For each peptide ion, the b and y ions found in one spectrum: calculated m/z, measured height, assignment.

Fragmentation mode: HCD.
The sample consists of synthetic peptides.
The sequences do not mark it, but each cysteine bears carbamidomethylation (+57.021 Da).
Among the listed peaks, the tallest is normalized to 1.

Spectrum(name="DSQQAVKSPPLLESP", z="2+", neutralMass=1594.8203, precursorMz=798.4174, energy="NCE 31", ms2={
    116.071: (0.72, "y1"),
    203.066: (0.06, "b2"),
    203.103: (1.00, "y2"),
    331.125: (0.10, "b3"),
    332.145: (0.05, "y3"),
    445.229: (0.02, "y4"),
    459.183: (0.20, "b4"),
    471.238: (0.05, "b9++"),
    519.764: (0.12, "b10++"),
    530.221: (0.52, "b5"),
    576.306: (0.09, "b11++"),
    629.289: (0.31, "b6"),
    632.848: (0.09, "b12++"),
    633.359: (0.05, "y12++"),
    655.366: (0.05, "y6"),
    697.370: (0.07, "b13++"),
    740.886: (0.06, "b14++"),
    752.419: (0.26, "y7"),
    757.384: (0.03, "b7"),
    839.451: (0.03, "y8"),
    844.416: (0.40, "b8"),
    941.469: (0.05, "b9"),
    967.546: (0.14, "y9"),
    1066.614: (0.09, "y10"),
    1137.651: (0.06, "y11"),
    1151.605: (0.26, "b11"),
    1264.690: (0.08, "b12"),
    1265.710: (0.04, "y12"),
    1393.732: (0.05, "b13")
})

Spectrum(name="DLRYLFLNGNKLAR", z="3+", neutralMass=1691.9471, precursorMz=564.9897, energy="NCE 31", ms2={
    175.119: (0.39, "y1"),
    229.118: (0.05, "b2"),
    244.171: (0.05, "y4++"),
    246.156: (0.19, "y2"),
    301.193: (0.08, "y5++"),
    329.703: (0.31, "y6++"),
    331.187: (0.05, "b5++"),
    359.240: (0.56, "y3"),
    385.219: (0.07, "b3"),
    386.725: (0.37, "y7++"),
    404.721: (0.11, "b6++"),
    443.267: (0.15, "y8++"),
    461.263: (0.04, "b7++"),
    487.335: (0.27, "y4"),
    516.801: (0.09, "y9++"),
    518.285: (0.03, "b8++"),
    546.795: (0.05, "b9++"),
    548.283: (0.16, "b4"),
    601.378: (0.17, "y5"),
    654.875: (0.08, "y11++"),
    658.399: (0.60, "y6"),
    661.367: (0.63, "b5"),
    724.406: (0.13, "b12++"),
    732.925: (0.04, "y12++"),
    759.925: (0.04, "b13++"),
    772.442: (0.79, "y7"),
    808.435: (1.00, "b6"),
    885.526: (0.16, "y8"),
    921.519: (0.33, "b7"),
    1032.595: (0.04, "y9"),
    1035.562: (0.09, "b8"),
    1092.584: (0.04, "b9"),
    1206.627: (0.05, "b10")
})

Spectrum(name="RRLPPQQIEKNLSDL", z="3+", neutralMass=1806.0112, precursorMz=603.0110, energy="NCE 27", ms2={
    247.129: (0.50, "y2"),
    559.825: (1.00, "b9++"),
    623.873: (1.00, "b10++"),
    680.894: (1.00, "b11++"),
    737.436: (1.00, "b12++")
})

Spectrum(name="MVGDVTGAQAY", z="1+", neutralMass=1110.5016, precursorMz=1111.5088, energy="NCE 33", ms2={
    182.081: (0.20, "y1"),
    231.116: (0.39, "b2"),
    253.118: (0.04, "y2"),
    288.138: (0.11, "b3"),
    381.177: (0.16, "y3"),
    403.165: (1.00, "b4"),
    502.233: (0.25, "b5"),
    603.281: (0.18, "b6"),
    610.283: (0.18, "y6"),
    660.302: (0.14, "b7"),
    731.339: (0.31, "b8"),
    859.398: (0.14, "b9"),
    930.435: (0.09, "b10")
})

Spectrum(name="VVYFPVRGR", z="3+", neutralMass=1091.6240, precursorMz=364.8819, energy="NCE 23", ms2={
    199.144: (0.06, "b2"),
    292.685: (0.04, "y5++"),
    366.219: (0.06, "y6++"),
    447.751: (1.00, "y7++"),
    497.285: (0.28, "y8++"),
    584.363: (0.02, "y5")
})

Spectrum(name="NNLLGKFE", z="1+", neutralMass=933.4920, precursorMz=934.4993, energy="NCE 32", ms2={
    229.093: (0.92, "b2"),
    295.129: (0.17, "y2"),
    342.177: (1.00, "b3"),
    423.224: (0.18, "y3"),
    455.261: (0.09, "b4"),
    480.245: (0.28, "y4"),
    512.283: (0.04, "b5"),
    593.329: (0.11, "y5"),
    706.413: (0.04, "y6"),
    787.446: (0.15, "b7")
})

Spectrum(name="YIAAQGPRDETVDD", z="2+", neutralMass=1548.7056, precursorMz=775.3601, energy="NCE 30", ms2={
    134.045: (0.15, "y1"),
    249.072: (0.60, "y2"),
    277.155: (1.00, "b2"),
    348.140: (0.08, "y3"),
    348.192: (0.63, "b3"),
    419.229: (0.10, "b4"),
    547.287: (0.07, "b5"),
    601.794: (0.06, "b11++"),
    708.841: (0.04, "b13++"),
    946.411: (0.18, "y8"),
    972.490: (0.05, "b9"),
    1003.433: (0.61, "y9"),
    1101.532: (0.09, "b10"),
    1131.491: (0.23, "y10"),
    1202.528: (0.55, "y11"),
    1273.566: (0.90, "y12"),
    1301.648: (0.15, "b12")
})

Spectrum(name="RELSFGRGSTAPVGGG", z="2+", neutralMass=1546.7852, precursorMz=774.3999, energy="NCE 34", ms2={
    133.061: (0.07, "y2"),
    190.082: (0.13, "y3"),
    286.151: (0.22, "b2"),
    289.151: (0.12, "y4"),
    386.203: (1.00, "y5"),
    399.235: (0.09, "b3"),
    452.243: (0.04, "b8++"),
    457.241: (0.12, "y6"),
    486.267: (0.06, "b4"),
    495.759: (0.07, "b9++"),
    546.283: (0.13, "b10++"),
    581.802: (0.27, "b11++"),
    630.328: (0.09, "b12++"),
    633.336: (0.09, "b5"),
    679.862: (0.16, "b13++"),
    690.357: (0.13, "b6"),
    708.373: (0.10, "b14++"),
    736.884: (0.13, "b15++"),
    915.464: (0.11, "y11"),
    1062.533: (0.08, "y12"),
    1149.565: (0.21, "y13"),
    1262.649: (0.39, "y14"),
    1391.691: (0.33, "y15")
})

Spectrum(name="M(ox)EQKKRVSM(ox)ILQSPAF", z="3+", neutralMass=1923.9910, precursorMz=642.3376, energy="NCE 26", ms2={
    166.086: (0.44, "y1"),
    237.123: (0.03, "y2"),
    334.176: (0.42, "y3"),
    421.208: (0.11, "y4"),
    502.271: (0.06, "b8++"),
    549.267: (0.01, "y5"),
    575.789: (0.02, "b9++"),
    632.331: (0.06, "b10++"),
    632.840: (0.04, "y11++"),
    688.873: (0.16, "b11++"),
    752.902: (0.34, "b12++"),
    796.418: (1.00, "b13++"),
    844.945: (0.02, "b14++"),
    880.463: (0.67, "b15++")
})

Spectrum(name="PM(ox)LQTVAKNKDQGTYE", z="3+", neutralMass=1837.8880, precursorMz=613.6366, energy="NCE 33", ms2={
    148.060: (0.70, "y1"),
    245.095: (0.87, "b2"),
    311.124: (1.00, "y2"),
    358.180: (0.33, "b3"),
    412.171: (0.04, "y3"),
    469.193: (0.01, "y4"),
    486.238: (0.40, "b4"),
    500.268: (0.04, "b9++"),
    541.759: (0.05, "y9++"),
    564.316: (0.04, "b10++"),
    577.278: (0.07, "y10++"),
    587.286: (0.42, "b5"),
    597.251: (0.05, "y5"),
    621.829: (0.13, "b11++"),
    626.812: (0.02, "y11++"),
    677.336: (0.07, "y12++"),
    685.858: (0.08, "b12++"),
    686.354: (0.16, "b6"),
    714.369: (0.06, "b13++"),
    741.365: (0.06, "y13++"),
    757.391: (0.10, "b7"),
    764.893: (0.21, "b14++"),
    797.907: (0.17, "y14++"),
    840.373: (0.08, "y7"),
    846.425: (0.06, "b15++"),
    871.425: (0.12, "y15++"),
    885.486: (0.03, "b8"),
    954.416: (0.18, "y8"),
    999.529: (0.02, "b9"),
    1082.511: (0.08, "y9"),
    1153.548: (0.13, "y10"),
    1252.617: (0.02, "y11"),
    1353.664: (0.02, "y12")
})

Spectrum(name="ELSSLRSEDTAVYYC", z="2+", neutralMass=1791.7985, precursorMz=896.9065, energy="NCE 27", ms2={
    179.048: (0.90, "y1"),
    243.134: (0.02, "b2"),
    342.112: (1.00, "y2"),
    505.175: (0.28, "y3"),
    559.770: (0.06, "b10++"),
    595.288: (0.23, "b11++"),
    604.244: (0.04, "y4"),
    644.823: (0.16, "b12++"),
    686.383: (0.02, "b6"),
    726.354: (0.05, "b13++"),
    807.886: (0.01, "b14++"),
    902.458: (0.03, "b8"),
    1017.485: (0.11, "b9"),
    1118.532: (0.05, "b10"),
    1189.570: (0.25, "b11"),
    1263.531: (0.02, "y10"),
    1288.638: (0.75, "b12"),
    1451.701: (0.49, "b13"),
    1614.765: (0.10, "b14")
})

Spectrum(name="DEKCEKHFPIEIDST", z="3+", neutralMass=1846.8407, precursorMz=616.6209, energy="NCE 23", ms2={
    120.066: (0.53, "y1"),
    207.098: (0.48, "y2"),
    245.077: (0.02, "b2"),
    322.124: (0.07, "y3"),
    435.209: (0.02, "y4"),
    464.203: (0.03, "b7++"),
    537.737: (0.22, "b8++"),
    564.251: (0.01, "y5"),
    586.264: (0.02, "b9++"),
    642.806: (0.13, "b10++"),
    662.245: (0.02, "b5"),
    707.327: (0.34, "b11++"),
    738.345: (0.02, "y12++"),
    763.869: (0.46, "b12++"),
    774.388: (0.03, "y7"),
    790.340: (0.01, "b6"),
    802.393: (0.02, "y13++"),
    821.383: (1.00, "b13++"),
    864.898: (0.65, "b14++"),
    1074.467: (0.02, "b8")
})